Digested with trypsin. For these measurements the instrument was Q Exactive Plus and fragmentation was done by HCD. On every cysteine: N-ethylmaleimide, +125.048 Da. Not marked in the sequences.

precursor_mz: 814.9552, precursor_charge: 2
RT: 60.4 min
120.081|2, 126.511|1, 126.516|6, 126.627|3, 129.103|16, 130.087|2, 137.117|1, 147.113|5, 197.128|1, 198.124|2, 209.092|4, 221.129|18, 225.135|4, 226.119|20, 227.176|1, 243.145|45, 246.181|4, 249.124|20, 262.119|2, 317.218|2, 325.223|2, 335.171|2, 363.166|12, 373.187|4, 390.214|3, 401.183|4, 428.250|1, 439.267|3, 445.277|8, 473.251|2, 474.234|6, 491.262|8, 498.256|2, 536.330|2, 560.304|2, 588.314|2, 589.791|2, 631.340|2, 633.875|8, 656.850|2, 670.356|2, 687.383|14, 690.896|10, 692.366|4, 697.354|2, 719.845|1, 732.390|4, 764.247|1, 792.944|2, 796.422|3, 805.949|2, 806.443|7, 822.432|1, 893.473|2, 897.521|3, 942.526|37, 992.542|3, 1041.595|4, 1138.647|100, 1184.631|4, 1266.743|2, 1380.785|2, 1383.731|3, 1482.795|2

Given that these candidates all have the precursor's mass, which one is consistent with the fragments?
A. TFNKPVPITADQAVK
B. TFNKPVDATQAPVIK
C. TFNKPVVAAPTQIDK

TFNKPVPITADQAVK (A).

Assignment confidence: 99%
Peak annotations:
120.08	imm(F)
129.10	y1-H2O
130.09	y1-NH3
147.11	y1
197.13	PV internal
221.13	a2
243.15	NK internal
246.18	y2
249.12	b2
262.12	FN internal
317.22	y3
325.22	KPV internal
335.17	a3
363.17	b3
390.21	FNK internal
428.25	y4-NH3
439.27	NKPV internal
445.28	y4
473.25	b4-H2O
474.23	b4-NH3
491.26	b4
498.26	PITAD internal
560.30	y5
588.31	b5
631.34	y6
633.88	y12^2+
656.85	b12^2+
670.36	b6-NH3
687.38	b6
690.90	y13^2+
692.37	b13^2+
732.39	y7
805.95	precursor-H2O^2+
806.44	precursor-NH3^2+
897.52	b8
942.53	y9
1041.60	y10
1138.65	y11
1184.63	b11
1266.74	y12
1380.79	y13
1383.73	b13
1482.80	b14